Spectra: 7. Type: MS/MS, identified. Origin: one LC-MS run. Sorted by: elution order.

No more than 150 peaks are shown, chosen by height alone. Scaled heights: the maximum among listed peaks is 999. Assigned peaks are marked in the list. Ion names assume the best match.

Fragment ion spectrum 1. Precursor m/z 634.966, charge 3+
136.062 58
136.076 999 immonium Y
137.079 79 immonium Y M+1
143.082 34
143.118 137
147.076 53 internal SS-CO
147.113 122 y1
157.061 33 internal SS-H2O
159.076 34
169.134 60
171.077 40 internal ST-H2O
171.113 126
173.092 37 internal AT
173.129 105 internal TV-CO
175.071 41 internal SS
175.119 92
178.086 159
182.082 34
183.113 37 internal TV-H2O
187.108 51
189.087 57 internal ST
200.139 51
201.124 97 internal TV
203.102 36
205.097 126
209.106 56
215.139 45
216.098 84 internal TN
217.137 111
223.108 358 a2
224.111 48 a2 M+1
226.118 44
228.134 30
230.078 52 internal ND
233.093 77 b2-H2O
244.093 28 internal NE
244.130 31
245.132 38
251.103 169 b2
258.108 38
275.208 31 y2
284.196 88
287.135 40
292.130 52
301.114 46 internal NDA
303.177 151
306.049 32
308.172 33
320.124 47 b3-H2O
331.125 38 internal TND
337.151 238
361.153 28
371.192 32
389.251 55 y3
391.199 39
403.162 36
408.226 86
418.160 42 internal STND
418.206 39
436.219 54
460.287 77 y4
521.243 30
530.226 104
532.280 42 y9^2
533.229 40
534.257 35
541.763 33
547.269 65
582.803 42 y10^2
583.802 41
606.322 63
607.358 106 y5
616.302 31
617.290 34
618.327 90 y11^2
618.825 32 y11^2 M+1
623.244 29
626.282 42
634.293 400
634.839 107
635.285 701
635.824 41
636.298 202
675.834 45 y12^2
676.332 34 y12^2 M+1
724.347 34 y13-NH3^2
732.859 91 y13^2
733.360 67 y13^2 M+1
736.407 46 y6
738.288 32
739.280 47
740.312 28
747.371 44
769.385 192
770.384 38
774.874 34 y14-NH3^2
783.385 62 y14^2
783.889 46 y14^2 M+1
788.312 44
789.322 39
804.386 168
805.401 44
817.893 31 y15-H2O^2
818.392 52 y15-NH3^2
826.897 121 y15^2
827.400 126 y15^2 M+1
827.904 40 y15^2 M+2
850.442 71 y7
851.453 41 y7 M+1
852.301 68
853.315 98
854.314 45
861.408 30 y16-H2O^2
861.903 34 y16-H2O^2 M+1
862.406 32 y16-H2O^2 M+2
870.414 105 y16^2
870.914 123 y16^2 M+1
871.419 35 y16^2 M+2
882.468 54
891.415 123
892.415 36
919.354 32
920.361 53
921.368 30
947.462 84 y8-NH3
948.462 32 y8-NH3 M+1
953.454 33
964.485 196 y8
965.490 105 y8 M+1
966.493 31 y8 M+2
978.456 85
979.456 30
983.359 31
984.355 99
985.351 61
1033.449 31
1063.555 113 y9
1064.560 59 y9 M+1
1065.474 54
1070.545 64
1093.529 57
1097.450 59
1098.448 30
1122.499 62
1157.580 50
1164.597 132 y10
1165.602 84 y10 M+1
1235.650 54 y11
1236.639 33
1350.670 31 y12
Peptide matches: {"YSSTNDATVNNEFANKK": "very high, 99%"}
Matched intensity: 46%; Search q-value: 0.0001; Species: Giardia intestinalis; Neutral mass: 1901.876 Da; Residues whose order the peaks leave open: none

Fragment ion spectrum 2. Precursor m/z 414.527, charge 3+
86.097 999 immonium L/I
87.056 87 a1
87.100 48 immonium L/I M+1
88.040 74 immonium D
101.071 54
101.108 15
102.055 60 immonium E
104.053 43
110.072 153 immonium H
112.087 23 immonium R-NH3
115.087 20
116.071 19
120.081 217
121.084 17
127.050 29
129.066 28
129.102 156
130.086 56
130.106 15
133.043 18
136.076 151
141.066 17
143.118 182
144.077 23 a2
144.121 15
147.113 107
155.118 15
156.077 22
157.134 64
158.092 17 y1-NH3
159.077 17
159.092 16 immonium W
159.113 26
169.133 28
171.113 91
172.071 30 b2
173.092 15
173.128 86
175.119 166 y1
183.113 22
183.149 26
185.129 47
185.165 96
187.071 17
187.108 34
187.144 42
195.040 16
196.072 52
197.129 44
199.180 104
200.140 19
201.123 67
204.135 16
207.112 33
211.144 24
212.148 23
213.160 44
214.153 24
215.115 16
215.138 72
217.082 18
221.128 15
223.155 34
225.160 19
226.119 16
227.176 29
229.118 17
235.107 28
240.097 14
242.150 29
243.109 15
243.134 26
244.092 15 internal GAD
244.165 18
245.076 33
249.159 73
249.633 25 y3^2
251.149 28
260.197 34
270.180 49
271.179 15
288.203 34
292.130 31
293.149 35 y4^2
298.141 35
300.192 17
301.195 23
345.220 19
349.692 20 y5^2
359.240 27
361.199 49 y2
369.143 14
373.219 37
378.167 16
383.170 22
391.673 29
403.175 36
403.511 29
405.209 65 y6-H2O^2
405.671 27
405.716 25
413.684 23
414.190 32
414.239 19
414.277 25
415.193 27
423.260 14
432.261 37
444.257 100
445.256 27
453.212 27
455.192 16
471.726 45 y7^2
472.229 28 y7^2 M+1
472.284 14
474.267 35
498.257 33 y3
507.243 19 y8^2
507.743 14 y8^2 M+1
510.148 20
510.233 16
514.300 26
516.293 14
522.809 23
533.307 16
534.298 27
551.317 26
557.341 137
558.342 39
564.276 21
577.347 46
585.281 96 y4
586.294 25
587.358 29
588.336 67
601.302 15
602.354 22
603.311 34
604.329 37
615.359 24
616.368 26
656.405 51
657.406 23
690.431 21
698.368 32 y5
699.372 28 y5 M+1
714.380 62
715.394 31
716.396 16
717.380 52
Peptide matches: {"NGGADEISHWR": "very high, 99%"}
Matched intensity: 32%; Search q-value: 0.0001; Species: Giardia intestinalis; Neutral mass: 1240.559 Da; Residues whose order the peaks leave open: N1-G2, D5-E6

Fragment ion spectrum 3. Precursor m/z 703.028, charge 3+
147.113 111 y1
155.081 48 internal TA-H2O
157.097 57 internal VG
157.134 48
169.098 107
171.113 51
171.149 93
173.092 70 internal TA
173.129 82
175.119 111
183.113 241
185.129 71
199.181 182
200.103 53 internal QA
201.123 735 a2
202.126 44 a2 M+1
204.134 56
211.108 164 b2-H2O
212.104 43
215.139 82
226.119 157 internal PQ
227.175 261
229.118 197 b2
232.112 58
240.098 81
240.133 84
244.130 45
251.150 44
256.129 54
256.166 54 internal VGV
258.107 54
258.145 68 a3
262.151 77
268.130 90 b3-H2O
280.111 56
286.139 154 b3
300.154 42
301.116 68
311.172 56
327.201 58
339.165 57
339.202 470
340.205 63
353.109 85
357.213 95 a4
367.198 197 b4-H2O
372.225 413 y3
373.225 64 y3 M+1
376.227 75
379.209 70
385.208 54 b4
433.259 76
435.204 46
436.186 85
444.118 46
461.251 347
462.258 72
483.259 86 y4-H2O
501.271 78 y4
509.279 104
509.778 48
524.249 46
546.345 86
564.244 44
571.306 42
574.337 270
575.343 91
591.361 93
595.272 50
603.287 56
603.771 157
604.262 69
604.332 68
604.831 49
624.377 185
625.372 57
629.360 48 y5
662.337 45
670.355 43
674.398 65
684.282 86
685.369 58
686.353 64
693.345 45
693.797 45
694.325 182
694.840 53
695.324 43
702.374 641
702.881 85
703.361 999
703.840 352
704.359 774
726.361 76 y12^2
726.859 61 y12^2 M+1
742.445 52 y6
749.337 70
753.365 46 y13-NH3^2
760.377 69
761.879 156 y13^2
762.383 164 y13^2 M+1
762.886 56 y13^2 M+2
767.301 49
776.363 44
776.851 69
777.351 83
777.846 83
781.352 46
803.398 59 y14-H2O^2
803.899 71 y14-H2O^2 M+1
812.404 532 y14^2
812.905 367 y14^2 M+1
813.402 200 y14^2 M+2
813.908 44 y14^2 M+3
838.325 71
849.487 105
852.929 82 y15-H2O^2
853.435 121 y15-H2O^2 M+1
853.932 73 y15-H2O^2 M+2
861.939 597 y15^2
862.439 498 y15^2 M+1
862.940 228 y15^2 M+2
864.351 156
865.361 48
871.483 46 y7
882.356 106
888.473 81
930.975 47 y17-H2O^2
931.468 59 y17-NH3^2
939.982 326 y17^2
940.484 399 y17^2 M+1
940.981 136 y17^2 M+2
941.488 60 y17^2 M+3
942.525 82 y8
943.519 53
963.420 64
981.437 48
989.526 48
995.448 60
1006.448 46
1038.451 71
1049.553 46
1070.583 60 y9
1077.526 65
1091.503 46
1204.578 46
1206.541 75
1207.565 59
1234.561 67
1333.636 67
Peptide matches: {"EVGVVTAEDHQAELKEPQK": "very high, 99%"}
Matched intensity: 42%; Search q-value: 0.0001; Species: Giardia intestinalis; Neutral mass: 2106.062 Da; Residues whose order the peaks leave open: E1-V2, E8-H10, P17-Q18

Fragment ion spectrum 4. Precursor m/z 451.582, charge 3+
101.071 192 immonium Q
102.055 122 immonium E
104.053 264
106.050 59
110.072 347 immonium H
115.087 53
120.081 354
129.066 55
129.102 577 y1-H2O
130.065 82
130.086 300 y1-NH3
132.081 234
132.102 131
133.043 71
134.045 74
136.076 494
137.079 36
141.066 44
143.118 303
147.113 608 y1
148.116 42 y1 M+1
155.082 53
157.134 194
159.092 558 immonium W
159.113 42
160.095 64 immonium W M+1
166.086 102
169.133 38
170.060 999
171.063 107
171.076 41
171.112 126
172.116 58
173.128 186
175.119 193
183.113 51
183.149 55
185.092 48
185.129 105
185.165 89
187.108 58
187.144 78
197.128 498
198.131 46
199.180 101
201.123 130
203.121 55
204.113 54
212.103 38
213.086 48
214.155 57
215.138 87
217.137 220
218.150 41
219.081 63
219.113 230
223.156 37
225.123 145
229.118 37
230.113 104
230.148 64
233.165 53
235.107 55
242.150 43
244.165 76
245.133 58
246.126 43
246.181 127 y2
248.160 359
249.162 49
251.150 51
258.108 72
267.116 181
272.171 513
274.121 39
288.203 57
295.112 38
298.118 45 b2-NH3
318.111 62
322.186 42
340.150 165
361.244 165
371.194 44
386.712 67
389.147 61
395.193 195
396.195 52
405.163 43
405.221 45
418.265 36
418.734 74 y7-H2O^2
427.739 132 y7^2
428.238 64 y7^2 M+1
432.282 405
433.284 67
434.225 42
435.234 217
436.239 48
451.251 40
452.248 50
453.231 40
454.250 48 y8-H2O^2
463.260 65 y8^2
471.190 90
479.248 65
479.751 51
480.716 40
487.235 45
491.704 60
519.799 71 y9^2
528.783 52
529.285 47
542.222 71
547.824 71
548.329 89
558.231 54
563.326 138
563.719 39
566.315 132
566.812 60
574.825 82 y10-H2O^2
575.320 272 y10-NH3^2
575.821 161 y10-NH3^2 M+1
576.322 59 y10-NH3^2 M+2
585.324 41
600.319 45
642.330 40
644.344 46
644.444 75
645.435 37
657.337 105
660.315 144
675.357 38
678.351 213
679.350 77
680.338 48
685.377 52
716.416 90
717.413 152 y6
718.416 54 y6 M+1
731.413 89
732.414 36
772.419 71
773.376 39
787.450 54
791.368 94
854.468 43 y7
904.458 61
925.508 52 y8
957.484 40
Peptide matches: {"WQIAHTQEIVK": "very high, 99%"}
Matched intensity: 25%; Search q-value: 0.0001; Species: Giardia intestinalis; Neutral mass: 1351.724 Da; Residues whose order the peaks leave open: W1-Q2, T6-I9

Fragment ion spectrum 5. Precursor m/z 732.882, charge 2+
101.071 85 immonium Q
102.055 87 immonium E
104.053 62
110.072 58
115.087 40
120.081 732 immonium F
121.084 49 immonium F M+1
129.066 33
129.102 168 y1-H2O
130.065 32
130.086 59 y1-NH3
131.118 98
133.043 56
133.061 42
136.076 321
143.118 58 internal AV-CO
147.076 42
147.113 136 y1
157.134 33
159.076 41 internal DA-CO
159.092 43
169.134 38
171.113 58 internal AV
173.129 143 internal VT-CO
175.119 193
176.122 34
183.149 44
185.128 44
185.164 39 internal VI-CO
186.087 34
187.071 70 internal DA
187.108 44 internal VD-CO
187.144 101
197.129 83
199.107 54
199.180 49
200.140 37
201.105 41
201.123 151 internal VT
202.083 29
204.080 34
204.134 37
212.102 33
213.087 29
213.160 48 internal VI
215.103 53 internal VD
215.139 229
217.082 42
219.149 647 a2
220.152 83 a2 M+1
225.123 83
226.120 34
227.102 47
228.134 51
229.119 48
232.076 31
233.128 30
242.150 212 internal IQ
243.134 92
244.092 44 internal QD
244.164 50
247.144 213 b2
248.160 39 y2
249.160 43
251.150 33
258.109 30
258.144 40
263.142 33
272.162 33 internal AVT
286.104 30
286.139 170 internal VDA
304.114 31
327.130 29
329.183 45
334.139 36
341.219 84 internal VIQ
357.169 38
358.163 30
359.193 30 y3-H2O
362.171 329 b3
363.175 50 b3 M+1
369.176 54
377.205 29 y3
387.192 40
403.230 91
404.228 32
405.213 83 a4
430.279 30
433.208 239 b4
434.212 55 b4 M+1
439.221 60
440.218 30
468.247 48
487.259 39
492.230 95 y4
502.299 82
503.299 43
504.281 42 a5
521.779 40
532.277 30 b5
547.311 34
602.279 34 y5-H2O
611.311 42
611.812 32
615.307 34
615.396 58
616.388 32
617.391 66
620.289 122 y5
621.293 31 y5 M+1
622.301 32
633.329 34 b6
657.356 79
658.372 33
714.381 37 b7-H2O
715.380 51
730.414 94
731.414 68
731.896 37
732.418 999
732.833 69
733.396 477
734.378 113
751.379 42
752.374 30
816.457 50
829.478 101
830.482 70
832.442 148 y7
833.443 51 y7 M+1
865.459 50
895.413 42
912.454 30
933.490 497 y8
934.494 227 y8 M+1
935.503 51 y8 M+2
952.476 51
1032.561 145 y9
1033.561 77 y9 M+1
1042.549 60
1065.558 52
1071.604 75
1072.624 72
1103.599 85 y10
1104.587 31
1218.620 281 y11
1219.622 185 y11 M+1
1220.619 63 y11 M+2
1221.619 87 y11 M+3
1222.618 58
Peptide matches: {"FVDAVTVIQDETK": "very high, 99%"}
Matched intensity: 50%; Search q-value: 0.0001; Species: Giardia intestinalis; Neutral mass: 1463.749 Da; Residues whose order the peaks leave open: F1-V2, V7-I8

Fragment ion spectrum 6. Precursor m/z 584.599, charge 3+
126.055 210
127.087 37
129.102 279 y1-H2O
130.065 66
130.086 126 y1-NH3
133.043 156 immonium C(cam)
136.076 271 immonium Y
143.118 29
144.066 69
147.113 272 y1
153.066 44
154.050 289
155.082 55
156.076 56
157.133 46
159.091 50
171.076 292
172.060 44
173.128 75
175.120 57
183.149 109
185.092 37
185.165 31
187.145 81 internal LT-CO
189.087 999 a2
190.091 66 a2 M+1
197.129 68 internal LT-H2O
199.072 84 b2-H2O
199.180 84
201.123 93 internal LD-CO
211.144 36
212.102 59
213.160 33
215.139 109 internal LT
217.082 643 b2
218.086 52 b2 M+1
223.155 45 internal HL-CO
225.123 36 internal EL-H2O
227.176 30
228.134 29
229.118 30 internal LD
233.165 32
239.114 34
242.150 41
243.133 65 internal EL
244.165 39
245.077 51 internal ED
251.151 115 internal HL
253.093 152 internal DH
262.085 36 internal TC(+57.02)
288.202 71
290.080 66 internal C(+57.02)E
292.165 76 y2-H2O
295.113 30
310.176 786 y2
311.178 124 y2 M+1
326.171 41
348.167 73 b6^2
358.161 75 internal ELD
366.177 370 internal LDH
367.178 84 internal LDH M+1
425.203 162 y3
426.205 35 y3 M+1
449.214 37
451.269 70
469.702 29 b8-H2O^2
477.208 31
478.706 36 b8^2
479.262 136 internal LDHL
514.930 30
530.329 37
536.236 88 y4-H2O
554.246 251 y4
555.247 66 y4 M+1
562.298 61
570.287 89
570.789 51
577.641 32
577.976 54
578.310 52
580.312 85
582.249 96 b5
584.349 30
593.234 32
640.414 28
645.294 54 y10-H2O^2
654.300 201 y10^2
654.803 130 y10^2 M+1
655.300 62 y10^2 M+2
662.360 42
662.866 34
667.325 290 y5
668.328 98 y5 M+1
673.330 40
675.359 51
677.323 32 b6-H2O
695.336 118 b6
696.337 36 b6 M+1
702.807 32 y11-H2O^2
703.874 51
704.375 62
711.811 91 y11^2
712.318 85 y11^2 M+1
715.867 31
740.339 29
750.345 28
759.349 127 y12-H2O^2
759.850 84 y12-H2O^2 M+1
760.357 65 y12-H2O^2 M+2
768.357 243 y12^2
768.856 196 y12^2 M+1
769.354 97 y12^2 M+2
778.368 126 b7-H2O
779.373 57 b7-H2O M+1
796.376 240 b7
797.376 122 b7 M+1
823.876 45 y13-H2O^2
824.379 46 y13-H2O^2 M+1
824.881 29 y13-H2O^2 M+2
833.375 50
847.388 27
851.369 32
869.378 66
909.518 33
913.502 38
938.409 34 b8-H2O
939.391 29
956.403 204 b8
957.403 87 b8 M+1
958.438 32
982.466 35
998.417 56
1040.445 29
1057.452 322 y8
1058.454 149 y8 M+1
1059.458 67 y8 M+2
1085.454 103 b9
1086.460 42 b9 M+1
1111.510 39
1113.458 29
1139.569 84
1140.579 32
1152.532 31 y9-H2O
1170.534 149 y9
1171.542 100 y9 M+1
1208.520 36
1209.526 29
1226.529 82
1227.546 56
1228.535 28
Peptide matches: {"SELDHLTC(+57.02)ELEDYK": "very high, 99%"}
Matched intensity: 72%; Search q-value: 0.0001; Species: Giardia intestinalis; Neutral mass: 1750.775 Da; Residues whose order the peaks leave open: S1-E2

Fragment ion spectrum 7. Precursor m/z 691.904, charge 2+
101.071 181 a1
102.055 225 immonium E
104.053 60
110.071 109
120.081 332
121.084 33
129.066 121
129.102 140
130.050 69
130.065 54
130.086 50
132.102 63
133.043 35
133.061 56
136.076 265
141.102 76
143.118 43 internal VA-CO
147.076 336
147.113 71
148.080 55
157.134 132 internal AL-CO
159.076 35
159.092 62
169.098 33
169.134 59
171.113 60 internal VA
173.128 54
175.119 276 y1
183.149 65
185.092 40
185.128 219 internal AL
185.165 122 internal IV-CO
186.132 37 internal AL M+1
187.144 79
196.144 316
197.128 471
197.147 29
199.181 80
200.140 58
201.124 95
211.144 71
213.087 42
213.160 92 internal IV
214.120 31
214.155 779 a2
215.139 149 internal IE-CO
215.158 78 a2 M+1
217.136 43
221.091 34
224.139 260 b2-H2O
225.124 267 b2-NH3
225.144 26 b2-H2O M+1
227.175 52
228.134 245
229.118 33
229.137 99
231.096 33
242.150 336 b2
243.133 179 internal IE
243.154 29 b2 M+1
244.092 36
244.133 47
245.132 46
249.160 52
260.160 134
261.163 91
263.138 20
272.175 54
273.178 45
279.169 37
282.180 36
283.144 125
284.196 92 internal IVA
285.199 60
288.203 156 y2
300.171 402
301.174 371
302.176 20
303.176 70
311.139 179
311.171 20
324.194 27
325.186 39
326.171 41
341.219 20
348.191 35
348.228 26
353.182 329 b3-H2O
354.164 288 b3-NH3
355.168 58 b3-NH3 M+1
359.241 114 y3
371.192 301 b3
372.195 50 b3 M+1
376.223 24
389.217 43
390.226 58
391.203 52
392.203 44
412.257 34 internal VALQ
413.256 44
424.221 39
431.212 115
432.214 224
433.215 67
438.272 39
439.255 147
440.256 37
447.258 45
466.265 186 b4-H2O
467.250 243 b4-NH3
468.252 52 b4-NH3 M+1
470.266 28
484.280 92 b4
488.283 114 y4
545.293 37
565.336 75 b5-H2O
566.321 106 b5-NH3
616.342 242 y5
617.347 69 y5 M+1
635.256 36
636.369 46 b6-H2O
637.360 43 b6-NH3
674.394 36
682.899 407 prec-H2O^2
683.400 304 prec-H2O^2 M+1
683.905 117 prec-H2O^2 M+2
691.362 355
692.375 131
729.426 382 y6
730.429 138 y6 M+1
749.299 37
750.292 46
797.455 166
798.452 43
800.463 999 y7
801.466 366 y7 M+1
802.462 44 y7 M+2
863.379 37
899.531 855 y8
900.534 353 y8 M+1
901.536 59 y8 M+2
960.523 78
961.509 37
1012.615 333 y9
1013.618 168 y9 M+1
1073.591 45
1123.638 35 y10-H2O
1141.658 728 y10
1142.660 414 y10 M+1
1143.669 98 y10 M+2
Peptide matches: {"QIEIVALQEALR": "very high, 99%"}
Matched intensity: 59%; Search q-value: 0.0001; Species: Giardia intestinalis; Neutral mass: 1381.793 Da; Residues whose order the peaks leave open: Q1-I2

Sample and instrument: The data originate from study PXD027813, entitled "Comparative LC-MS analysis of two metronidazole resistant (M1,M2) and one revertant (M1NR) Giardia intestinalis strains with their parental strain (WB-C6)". Taxonomy: Giardia lamblia ATCC 50803. Digested with trypsin. Fragmentation by HCD; spectra measured on Q Exactive Plus.